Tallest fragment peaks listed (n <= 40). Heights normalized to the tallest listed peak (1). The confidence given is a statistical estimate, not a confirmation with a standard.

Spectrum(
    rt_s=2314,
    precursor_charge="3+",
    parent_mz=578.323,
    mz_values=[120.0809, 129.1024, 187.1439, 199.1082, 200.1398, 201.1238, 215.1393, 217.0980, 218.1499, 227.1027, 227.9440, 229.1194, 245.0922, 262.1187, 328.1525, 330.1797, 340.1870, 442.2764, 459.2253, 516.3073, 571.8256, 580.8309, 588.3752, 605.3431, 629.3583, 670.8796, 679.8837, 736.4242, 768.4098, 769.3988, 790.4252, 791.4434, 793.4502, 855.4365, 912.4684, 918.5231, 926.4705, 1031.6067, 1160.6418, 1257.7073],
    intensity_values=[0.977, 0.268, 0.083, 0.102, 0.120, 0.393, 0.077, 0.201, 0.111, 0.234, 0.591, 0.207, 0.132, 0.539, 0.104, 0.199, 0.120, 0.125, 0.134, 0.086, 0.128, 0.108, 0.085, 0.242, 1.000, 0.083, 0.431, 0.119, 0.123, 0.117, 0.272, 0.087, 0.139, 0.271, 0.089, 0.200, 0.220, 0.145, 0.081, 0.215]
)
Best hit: FNITPEIKSDIEKAK
How sure: high
Molecular formula: C78H129N19O25; Explained intensity: 75%; Bond coverage: 10 of 14; From protein: Carnitine O-acetyltransferase (Crat, A0AAX6PDB6); Protein positions: 439-453; Species: Heterocephalus glaber; Residues whose order the peaks leave open: S9-D10, I11-K13, A14-K15
Explained peaks: {"y2": 218.1499, "y5": 588.3752, "y7": 790.4252, "y8": 918.5231, "y9": 1031.6067, "y9++": 516.3073, "y10": 1160.6418, "y10++": 580.8309, "y11": 1257.7073, "y11++": 629.3583, "y12++": 679.8837, "y13++": 736.4242, "y14++": 793.4502, "b2": 262.1187, "y1-H2O": 129.1024, "y2-H2O": 200.1398, "y2-NH3": 201.1238, "y10-H2O++": 571.8256, "y12-H2O++": 670.8796, "b2-NH3": 245.0922, "b4-NH3": 459.2253, "internal IT-CO": 187.1439, "internal TP": 199.1082, "internal IT": 215.1393, "internal PE": 227.1027, "internal DI": 229.1194, "internal TPE": 328.1525, "internal PEI": 340.1870, "Imm-F": 120.0809}

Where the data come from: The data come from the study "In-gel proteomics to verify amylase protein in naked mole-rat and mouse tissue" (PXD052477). Species listed for the study: Mus musculus and Heterocephalus glaber. Proteins were cut into peptides with trypsin. Fragmentation was carried out by HCD, with Orbitrap Exploris 480 as the instrument.